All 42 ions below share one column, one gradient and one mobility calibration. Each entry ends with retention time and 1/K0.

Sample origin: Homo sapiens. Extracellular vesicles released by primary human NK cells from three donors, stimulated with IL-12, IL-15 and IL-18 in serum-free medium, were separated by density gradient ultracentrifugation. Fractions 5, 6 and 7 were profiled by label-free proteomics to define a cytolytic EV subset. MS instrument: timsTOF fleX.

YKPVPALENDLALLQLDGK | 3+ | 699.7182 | 44.2 min | 0.879
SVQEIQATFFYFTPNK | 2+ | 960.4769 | 47.1 min | 1.135
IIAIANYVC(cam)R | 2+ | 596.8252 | 29.2 min | 0.893
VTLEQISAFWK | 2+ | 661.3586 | 45.9 min | 0.946
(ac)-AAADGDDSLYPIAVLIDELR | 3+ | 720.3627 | 65.6 min | 1.008
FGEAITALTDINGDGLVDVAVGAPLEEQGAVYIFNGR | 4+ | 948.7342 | 61.7 min | 1.172
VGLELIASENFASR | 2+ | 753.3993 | 37.4 min | 1.019
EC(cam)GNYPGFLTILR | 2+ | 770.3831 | 44.7 min | 1.030
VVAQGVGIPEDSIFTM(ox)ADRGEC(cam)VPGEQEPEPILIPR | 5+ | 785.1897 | 47.4 min | 1.045
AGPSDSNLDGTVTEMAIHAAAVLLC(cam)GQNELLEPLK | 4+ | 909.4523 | 65.3 min | 1.124
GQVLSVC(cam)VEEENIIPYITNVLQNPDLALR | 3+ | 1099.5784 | 63.7 min | 1.140
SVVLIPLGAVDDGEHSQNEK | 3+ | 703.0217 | 32.9 min | 0.960
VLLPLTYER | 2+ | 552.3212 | 31.2 min | 0.894
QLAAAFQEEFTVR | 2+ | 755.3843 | 34.0 min | 1.027
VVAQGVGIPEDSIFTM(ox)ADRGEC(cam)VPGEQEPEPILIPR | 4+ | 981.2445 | 47.4 min | 1.145
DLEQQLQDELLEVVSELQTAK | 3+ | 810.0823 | 65.4 min | 1.049
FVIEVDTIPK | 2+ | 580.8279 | 33.5 min | 0.902
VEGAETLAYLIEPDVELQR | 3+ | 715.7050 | 50.7 min | 0.975
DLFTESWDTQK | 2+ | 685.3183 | 33.3 min | 0.966
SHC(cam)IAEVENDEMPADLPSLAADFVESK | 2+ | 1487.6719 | 50.0 min | 1.275
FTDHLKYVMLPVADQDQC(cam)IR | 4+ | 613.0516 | 31.3 min | 0.918
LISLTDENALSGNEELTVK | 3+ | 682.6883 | 36.9 min | 0.937
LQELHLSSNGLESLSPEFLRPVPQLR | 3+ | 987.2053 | 45.4 min | 1.176
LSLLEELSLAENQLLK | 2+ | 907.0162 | 61.8 min | 1.143
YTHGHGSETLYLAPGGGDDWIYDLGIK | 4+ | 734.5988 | 44.3 min | 0.991
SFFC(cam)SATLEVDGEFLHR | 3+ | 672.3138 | 42.0 min | 0.944
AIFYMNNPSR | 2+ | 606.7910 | 22.2 min | 0.880
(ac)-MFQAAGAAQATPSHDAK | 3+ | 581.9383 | 22.6 min | 0.885
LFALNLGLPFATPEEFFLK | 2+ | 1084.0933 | 65.0 min | 1.273
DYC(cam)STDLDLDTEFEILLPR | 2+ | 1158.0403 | 59.3 min | 1.256
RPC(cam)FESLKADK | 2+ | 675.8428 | 9.5 min | 0.939
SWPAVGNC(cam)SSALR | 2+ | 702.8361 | 23.2 min | 0.961
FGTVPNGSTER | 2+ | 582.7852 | 11.2 min | 0.908
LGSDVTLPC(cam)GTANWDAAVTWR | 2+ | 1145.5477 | 44.3 min | 1.240
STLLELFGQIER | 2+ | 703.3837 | 52.3 min | 0.996
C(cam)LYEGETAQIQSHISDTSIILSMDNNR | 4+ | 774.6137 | 30.0 min | 1.015
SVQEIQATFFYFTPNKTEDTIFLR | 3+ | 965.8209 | 53.7 min | 1.036
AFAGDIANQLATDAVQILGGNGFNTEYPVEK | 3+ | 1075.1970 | 63.0 min | 1.235
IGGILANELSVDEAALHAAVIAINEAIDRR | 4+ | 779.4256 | 65.2 min | 1.013
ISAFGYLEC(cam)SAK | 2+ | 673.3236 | 29.6 min | 0.966
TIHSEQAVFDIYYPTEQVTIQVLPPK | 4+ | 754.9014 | 48.3 min | 0.952
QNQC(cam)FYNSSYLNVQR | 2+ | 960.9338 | 26.0 min | 1.110